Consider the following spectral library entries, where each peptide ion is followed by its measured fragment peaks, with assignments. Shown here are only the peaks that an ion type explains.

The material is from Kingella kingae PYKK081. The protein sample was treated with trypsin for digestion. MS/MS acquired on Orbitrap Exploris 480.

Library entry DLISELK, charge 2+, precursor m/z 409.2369
129.102 9 y1-18
147.113 15 y1
201.123 100 a2
229.118 13 b2
260.199 23 y2
476.273 32 y4
589.358 42 y5
Chance of being right: 0.98

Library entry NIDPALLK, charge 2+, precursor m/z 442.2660
129.102 17 y1-18
147.113 17 y1
200.140 100 a2
228.136 16 b2
260.198 15 y2
282.182 19 PAL internal
284.125 31 DPA internal
397.210 21 IDPA internal
541.374 77 y5
656.401 20 y6
Chance of being right: 0.95

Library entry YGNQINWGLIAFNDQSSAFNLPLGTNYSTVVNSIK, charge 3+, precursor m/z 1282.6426
120.081 3 F immonium
262.119 3 FN internal
461.272 7 y4
463.195 6 b4
548.284 3 a5
559.251 3 b5-17
560.342 7 y5
576.273 4 b5
646.325 3 PLGTNY internal
659.411 3 y6
673.294 4 b6-17
690.321 4 b6
760.462 3 y7
847.494 6 y8
859.371 6 b7-17
876.403 5 b7
933.438 6 b8
1010.555 4 y9
1029.478 8 b9-17
1046.511 8 b9
1124.582 5 y10
1142.557 6 b10-17
1159.587 9 b10
1225.649 4 y11
1230.633 4 b11
1308.635 3 y24(2+)
1474.796 6 y14-18
1475.778 8 y14-17
1492.802 100 y14
1605.886 8 y15
1719.931 4 y16
Chance of being right: 0.99

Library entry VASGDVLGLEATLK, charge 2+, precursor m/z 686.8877
129.102 5 y1-18
143.118 58 a2
147.113 8 y1
159.077 9 AS internal
171.113 57 b2
258.144 7 b3
260.088 35 SGD internal
260.197 6 y2
331.124 10 ASGD internal
359.156 14 SGDV internal
361.245 11 y3
402.199 5 a5
412.183 13 b5-18
430.193 20 b5
432.282 19 y4
501.266 5 a6
511.253 5 b6-18
529.262 7 b6
561.323 16 y5
624.339 4 b7-18
642.349 5 b7
674.410 12 y6
713.413 6 y7-18
731.430 100 y7
844.514 87 y8
943.589 25 y9
1058.608 12 y10
1115.629 24 y11
1184.658 5 y12-18
1202.661 69 y12
1273.700 19 y13
Chance of being right: 0.99

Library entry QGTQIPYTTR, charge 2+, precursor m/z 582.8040
169.062 4 b2-17
186.087 5 b2
269.126 10 b3-18
287.137 8 b3
398.167 12 b4-17
637.332 100 y5
750.415 10 y6
878.484 7 y7
979.515 5 y8
1036.562 5 y9
Chance of being right: 0.99

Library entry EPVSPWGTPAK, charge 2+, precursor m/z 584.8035
129.102 20 y1-18
130.086 10 y1-17
141.102 9 PA-28 internal
147.113 18 y1
159.092 17 W immonium
159.113 17 VS-28 internal
169.098 14 PA internal
187.108 17 VS internal
199.108 9 a2
209.092 25 b2-18
218.150 8 y2
256.146 9 PW-28 internal
284.140 7 PW internal
315.203 41 y3
395.195 6 b4-18
422.220 9 y8(2+)
442.211 6 PWGT internal
473.271 19 y5
659.352 16 y6
738.395 10 y7-18
756.409 100 y7
843.446 24 y8
942.505 12 y9
Chance of being right: 0.99